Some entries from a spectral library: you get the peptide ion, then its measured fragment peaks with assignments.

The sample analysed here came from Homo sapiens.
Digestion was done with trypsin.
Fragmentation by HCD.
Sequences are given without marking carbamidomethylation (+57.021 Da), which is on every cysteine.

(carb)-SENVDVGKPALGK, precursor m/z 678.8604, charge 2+
147.113 9 y1
158.056 10
175.118 14
184.108 4
186.123 16 y2-18
195.076 11
199.180 6
204.134 20 y2
212.103 60
214.118 4 int(NV)
216.098 5 int(EN-28)
217.081 6
227.102 4
227.174 5
242.076 14 b2-18
244.092 17 int(EN)
260.087 5 b2
271.138 4
317.217 6 y3
329.145 9 int(NVD)
331.125 25
359.171 13
374.130 39 b3
428.175 5
445.206 9 a4
467.295 11
473.201 22 b4
485.307 71 y5
492.298 10 y10(2+)
499.247 4
549.318 16 y11(2+)
562.796 7
562.887 10
588.227 5 b5
594.334 6
601.811 4
604.837 5 y12-18(2+)
605.334 5 y12-17(2+)
613.847 6 y12(2+)
614.335 12
634.309 5
649.350 5
657.357 31
658.832 5
670.430 59 y7
670.850 18
682.420 12
769.491 31 y8
771.403 18
775.372 4
862.400 14
884.518 100 y9
884.683 4
956.544 10
961.474 20
968.391 9
983.596 19 y10
997.491 53
1067.458 5
1089.531 9
1094.547 5
1097.606 7
1131.468 5
1201.596 6
Assignment confidence: almost certain, 99%